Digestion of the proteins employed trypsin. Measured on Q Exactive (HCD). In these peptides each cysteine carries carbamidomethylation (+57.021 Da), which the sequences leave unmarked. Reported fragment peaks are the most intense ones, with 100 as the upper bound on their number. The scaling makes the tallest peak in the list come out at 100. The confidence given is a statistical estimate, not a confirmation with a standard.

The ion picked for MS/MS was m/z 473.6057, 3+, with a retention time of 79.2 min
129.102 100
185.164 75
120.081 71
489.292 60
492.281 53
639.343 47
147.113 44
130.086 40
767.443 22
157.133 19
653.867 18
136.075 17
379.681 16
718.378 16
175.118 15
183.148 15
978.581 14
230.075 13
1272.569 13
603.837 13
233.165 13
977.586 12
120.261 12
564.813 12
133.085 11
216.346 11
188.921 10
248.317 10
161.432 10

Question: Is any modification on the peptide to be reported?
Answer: No modifications to list.

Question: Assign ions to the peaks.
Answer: immonium F at 120.081, y1-H2O at 129.102, y1-NH3 at 130.086, y1 at 147.113, a2 at 185.164, ND internal at 230.075, y8^2 at 489.292, y4 at 492.281, y10^2 at 603.837, y5 at 639.343, y6 at 767.443, y8 at 977.586, y8 iso1 at 978.581

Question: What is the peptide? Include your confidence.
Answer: IVNDPLKFPTFK (confidence 0.99)

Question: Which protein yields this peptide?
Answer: SNF1-activating kinase 1 (SAK1, P38990), residues 391 to 402.

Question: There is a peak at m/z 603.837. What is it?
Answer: Ion: y10^2. m/z: 603.837. Corresponds to the last 10 residues (NDPLKFPTFK), charge 2+.